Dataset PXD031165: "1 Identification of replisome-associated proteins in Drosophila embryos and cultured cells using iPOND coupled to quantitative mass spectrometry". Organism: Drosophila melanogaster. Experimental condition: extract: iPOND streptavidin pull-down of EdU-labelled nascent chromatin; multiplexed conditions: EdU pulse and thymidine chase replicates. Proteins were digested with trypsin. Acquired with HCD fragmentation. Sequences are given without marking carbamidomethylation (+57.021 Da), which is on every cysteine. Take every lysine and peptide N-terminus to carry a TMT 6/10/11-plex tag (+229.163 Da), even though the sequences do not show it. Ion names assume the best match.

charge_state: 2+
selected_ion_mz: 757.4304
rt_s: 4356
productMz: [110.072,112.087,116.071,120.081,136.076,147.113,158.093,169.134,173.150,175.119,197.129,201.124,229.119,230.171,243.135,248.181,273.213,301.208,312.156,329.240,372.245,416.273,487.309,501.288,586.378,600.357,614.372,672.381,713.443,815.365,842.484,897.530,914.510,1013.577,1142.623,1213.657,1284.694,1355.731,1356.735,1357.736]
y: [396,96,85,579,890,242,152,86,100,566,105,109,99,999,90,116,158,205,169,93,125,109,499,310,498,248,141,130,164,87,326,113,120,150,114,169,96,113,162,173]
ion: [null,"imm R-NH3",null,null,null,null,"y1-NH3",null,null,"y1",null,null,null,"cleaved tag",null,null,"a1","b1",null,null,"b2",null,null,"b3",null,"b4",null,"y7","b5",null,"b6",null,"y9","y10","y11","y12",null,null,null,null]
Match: AAEVLELAGNAAR - 99%
Elemental formula: C62[13C]4H113N18[15N]O21 | Monoisotopic mass: 1512.8463 Da | Error: -0.0 ppm | Bond coverage: 7 of 12 | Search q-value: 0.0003 | Observed mass: 1512.846 Da | Specificity: one end was not made by the enzyme